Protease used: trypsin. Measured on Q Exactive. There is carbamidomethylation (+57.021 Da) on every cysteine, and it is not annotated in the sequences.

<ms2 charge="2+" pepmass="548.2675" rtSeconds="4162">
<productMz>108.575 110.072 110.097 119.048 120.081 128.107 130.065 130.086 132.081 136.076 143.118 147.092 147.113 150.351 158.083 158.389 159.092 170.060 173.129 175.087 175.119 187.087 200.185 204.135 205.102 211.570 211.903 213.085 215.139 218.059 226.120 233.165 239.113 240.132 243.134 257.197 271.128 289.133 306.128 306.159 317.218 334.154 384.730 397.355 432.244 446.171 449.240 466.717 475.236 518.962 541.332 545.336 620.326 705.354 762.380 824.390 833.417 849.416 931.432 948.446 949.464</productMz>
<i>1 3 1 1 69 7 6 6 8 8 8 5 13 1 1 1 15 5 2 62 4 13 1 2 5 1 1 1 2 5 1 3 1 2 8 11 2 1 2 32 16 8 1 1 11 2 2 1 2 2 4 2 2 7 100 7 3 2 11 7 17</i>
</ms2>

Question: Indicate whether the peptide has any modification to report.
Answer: Yes, deamidation on N6.

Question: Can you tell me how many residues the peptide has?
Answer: 9 residues.

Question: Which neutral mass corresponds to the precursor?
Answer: Take the m/z, subtract 1.00728, multiply what remains by 2, and you get 1094.520 Da.

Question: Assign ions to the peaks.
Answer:
- F immonium, 120.081
- y1-NH3, 130.086
- y1, 147.113
- W immonium, 159.092
- int. GC, 218.059
- a2, 306.159
- y3, 317.218
- b2, 334.154
- y4, 432.244
- int. GCIN(+0.98), 446.171
- y5, 545.336
- y6, 705.354
- y7, 762.380
- y8-NH3, 931.432
- y8, 948.446

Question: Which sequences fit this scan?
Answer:
- FWGCIN(+0.98)GLK 0.99

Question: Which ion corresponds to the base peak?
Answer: That peak, m/z 762.380, is y7: the last 7 residues (GCINGLK), charge 1+.

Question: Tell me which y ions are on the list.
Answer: y1, y3, y4, y5, y6, y7 and y8.

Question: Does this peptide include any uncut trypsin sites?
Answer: It has none.